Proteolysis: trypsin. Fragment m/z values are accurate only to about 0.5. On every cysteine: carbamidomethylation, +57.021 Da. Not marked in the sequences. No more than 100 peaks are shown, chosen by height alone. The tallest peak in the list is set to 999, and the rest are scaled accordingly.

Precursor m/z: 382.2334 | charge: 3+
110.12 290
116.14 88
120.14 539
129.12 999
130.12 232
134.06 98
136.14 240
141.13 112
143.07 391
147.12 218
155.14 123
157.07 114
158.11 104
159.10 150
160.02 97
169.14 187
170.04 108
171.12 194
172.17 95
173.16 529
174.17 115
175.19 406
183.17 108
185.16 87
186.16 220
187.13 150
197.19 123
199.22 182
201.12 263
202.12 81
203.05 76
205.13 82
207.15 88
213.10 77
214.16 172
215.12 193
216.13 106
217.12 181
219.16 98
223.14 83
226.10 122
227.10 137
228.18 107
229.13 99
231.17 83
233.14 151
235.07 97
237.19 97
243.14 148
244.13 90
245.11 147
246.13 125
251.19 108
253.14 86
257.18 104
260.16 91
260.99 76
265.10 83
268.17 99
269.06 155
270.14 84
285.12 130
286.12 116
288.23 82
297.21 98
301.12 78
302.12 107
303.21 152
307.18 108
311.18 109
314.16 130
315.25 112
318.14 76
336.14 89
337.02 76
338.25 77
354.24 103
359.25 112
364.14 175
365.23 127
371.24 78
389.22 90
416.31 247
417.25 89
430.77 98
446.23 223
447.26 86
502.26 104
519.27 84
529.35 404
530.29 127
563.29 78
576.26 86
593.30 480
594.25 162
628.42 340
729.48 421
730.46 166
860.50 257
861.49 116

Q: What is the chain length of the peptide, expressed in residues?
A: It has 11 residues.

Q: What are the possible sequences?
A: AGGVMTVLIKR
Confidence: 99%
Next best: n/a

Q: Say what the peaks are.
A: y1 +R 175.19, y2 +K 303.21, y4 +LI 529.35, y5 +V 628.42, y7 +MT 860.50, y7++ 430.77, b2 +AG 129.12, b3 +G 186.16, b4 +V 285.12, y3 or b5 416.31, y6 or b8 729.48, y4 M+1 530.29, y7 M+1 861.49